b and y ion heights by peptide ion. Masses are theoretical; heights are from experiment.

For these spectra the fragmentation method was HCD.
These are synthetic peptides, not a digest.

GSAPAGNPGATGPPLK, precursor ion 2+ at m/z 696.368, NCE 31
145.061 1 b2
147.113 3 y1
216.098 1 b3
260.197 1 y2
313.151 3 b4
357.250 3 y3
384.188 2 b5
419.245 10 y9++
441.209 2 b6
454.302 14 y4
511.324 11 y5
555.252 3 b7
588.822 80 y13++
612.372 11 y6
624.341 11 y14++
683.409 4 y7
740.430 8 y8
780.363 1 b10
837.483 100 y9
938.433 1 b12
951.526 11 y10
1008.547 31 y11
1079.584 16 y12
1176.637 17 y13

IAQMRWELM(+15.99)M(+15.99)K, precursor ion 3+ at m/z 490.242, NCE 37
147.113 100 y1
185.128 49 b2
294.148 37 y2
313.187 29 b3
441.184 9 y3
444.228 12 b4
458.229 8 b7++
514.771 19 b8++
554.268 8 y4
588.289 4 b9++
600.329 7 b5
642.799 9 y9++
678.317 27 y10++
683.310 13 y5
915.451 54 b7
1028.535 18 b8

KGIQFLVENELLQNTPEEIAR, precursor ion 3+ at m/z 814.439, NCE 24
175.119 11 y1
186.124 1 b2
246.156 23 y2
299.208 3 b3
344.213 1 b6++
357.693 28 y6++
359.240 11 y3
393.747 1 b7++
408.217 8 y7++
427.266 6 b4
458.269 2 b8++
465.238 1 y8++
488.283 7 y4
515.290 9 b9++
529.267 17 y9++
574.335 7 b5
579.811 84 b10++
585.809 12 y10++
617.325 4 y5
636.353 37 b11++
642.351 3 y11++
687.419 12 b6
692.895 15 b12++
714.378 100 y6
756.925 7 b13++
763.894 1 y13++
786.487 21 b7
813.946 8 b14++
815.426 37 y7
828.415 1 y14++
864.470 25 b15++
915.530 9 b8
929.469 48 y8
1029.573 5 b9
1042.039 1 b18++
1057.527 36 y9
1158.615 33 b10
1170.611 16 y10
1271.699 28 b11
1283.695 3 y11
1384.783 18 b12
1512.842 4 b13
1626.885 1 b14
1727.933 1 b15

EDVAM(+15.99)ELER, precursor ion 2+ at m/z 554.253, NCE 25
175.119 19 y1
245.077 43 b2
304.162 28 y2
344.145 18 b3
347.165 9 y5++
382.684 47 y6++
415.182 5 b4
417.246 26 y3
432.218 34 y7++
489.732 4 y8++
546.288 65 y4
562.218 3 b5
691.260 2 b6
693.324 69 y5
764.361 100 y6
804.344 1 b7
863.429 26 y7
933.387 1 b8
978.456 3 y8

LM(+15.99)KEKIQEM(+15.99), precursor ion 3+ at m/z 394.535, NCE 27
166.053 100 y1
195.114 7 b3++
261.127 21 b2
295.096 11 y2
323.683 14 b5++
380.225 11 b6++
423.154 4 y3
444.255 29 b7++
461.239 15 y7++
508.776 65 b8++
518.264 18 b4
534.757 31 y8++
646.359 13 b5
793.376 6 y6

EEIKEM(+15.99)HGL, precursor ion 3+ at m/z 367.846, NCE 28
132.102 16 y1
189.123 24 y2
326.182 25 y3
365.681 100 y6++
422.223 50 y7++
473.218 12 y4
602.260 27 y5
730.355 25 y6

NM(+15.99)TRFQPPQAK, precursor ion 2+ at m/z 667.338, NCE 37
147.113 34 y1
218.150 48 y2
262.086 11 b2
397.684 33 b6++
408.224 6 y7++
443.261 31 y4
446.211 23 b7++
486.275 4 y8++
494.737 8 b8++
519.234 7 b4
540.314 87 y5
666.303 12 b5
794.361 100 b6
891.414 4 b7
971.542 3 y8
1072.590 4 y9
1116.526 8 b9
1187.563 4 b10